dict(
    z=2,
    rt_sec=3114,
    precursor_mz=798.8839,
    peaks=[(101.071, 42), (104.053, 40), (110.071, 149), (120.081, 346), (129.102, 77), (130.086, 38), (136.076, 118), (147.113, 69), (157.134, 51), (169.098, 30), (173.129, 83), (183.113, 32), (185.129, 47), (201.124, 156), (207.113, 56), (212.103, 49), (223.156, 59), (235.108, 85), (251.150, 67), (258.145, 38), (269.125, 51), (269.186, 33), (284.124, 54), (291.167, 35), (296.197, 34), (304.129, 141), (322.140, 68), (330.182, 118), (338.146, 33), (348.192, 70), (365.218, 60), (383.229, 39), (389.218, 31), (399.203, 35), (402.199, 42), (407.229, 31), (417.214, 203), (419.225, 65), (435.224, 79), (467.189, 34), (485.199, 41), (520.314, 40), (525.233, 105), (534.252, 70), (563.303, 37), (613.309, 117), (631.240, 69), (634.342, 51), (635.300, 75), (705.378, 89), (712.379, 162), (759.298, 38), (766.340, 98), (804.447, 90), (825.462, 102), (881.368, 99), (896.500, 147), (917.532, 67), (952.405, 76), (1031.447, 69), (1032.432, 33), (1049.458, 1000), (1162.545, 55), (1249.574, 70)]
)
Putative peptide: LSFSLPADMTDQSGK, probability 0.99
Bond coverage: 12 of 14
Observed mass: 1595.753 Da
Assignments: 1049.46 = y10; 120.08 = imm(F); 417.21 = b4-H2O; 201.12 = b2; 304.13 = internal SFS-H2O; 330.18 = b3-H2O; 525.23 = y10 2+; 881.37 = y8; 766.34 = y7; 235.11 = internal SF; 173.13 = a2; 435.22 = b4; 129.10 = y1-H2O; 952.41 = y9; 635.30 = y6; 534.25 = y5; 1249.57 = y12; 348.19 = b3; 631.24 = internal PADMTD; 1031.45 = y10-H2O; 147.11 = y1; 322.14 = internal SFS; 419.23 = y4; 207.11 = internal SF-CO; 1162.55 = y11; 284.12 = internal PAD; 402.20 = y4-NH3; 101.07 = imm(Q); 104.05 = imm(M); 130.09 = y1-NH3; 291.17 = y3; 1032.43 = y10-NH3; 183.11 = b2-H2O; 407.23 = a4; 169.10 = internal PA
Probable second peptide in the scan: HIYAQVIAPNGSEVLVAASTVEK, 3+, precursor 799.43. Ions: 251.15 = b2; 563.30 = y5; 613.31 = b5; 634.34 = y6; 705.38 = y7; 712.38 = b6; 804.45 = y8; 825.46 = b7; 896.50 = b8; 917.53 = y9

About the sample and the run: Proteolysis was carried out with trypsin. Dissociation method: HCD.